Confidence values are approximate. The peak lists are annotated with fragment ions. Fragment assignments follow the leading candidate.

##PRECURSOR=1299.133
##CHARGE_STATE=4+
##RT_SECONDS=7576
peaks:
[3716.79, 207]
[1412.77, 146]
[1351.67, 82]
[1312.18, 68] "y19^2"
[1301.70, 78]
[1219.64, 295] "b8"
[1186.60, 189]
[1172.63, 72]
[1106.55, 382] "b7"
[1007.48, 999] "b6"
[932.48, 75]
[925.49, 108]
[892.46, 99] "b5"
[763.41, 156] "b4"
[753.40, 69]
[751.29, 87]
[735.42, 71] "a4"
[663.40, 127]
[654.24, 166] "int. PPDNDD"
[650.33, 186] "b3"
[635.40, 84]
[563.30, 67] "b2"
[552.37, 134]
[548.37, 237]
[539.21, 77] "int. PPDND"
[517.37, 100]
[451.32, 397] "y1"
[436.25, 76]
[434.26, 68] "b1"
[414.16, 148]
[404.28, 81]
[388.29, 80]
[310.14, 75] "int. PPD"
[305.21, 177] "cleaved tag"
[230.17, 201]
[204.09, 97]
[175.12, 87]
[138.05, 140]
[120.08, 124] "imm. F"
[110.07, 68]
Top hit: (tmtpro)-EESLEDVLC(cam)PPPDNDDVINDFDIEDEVVEVENREENLLK(tmtpro) [probable]
Mods: a TMTpro tag on the N-terminus, carbamidomethylation on C9 and a TMTpro tag on K39
Elemental formula: C210[13C]14H352N50[15N]4O84S
Monoisotopic mass: 5192.5004 Da
Matched intensity: 55%
Bonds covered: 10 of 38
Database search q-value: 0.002
Observed mass: 5192.503 Da
Order taken from the database: C9-D20, F21-L38

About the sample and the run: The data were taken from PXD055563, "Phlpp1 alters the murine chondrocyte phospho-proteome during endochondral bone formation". Taxon: Mus musculus. Sample conditions: material: chondrocytes; extract: total protein (unenriched); fraction: 06. For digestion, trypsin was used. Instrument used: Orbitrap Fusion Lumos.